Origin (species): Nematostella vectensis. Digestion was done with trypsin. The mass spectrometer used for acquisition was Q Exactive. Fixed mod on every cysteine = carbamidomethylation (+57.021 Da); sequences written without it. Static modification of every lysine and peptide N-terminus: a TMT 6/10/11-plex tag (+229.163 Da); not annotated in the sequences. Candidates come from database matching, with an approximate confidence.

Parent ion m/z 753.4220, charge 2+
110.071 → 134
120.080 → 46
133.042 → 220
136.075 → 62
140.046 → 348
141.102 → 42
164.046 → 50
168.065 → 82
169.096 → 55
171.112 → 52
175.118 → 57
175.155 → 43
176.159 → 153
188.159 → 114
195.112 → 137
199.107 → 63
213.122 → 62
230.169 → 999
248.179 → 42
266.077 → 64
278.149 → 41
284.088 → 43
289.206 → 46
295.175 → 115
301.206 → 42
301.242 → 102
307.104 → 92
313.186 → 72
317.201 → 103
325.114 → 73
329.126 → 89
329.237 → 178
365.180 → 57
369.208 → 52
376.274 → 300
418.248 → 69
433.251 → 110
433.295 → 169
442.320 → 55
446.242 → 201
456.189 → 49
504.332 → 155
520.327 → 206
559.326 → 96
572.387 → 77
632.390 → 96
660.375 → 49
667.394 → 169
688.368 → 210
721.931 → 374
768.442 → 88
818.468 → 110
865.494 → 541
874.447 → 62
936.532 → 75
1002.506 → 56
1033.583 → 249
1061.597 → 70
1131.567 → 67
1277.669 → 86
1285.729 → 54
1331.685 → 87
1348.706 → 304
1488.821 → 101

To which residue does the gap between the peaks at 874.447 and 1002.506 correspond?
The spacing of 128.059 matches glutamine (Q), whose residue mass is 128.059.

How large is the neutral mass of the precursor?
The calculation (m/z − 1.00728) × 2 returns 1504.829 Da.

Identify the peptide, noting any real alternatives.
{"SELEWQQK": 0.99}

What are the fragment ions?
230.169: intact tag; 289.206: a1; 317.201: b1; 376.274: y1; 418.248: a2; 446.242: b2; 504.332: y2; 559.326: b3; 632.390: y3; 660.375: a4; 688.368: b4; 818.468: y4; 874.447: b5; 1002.506: b6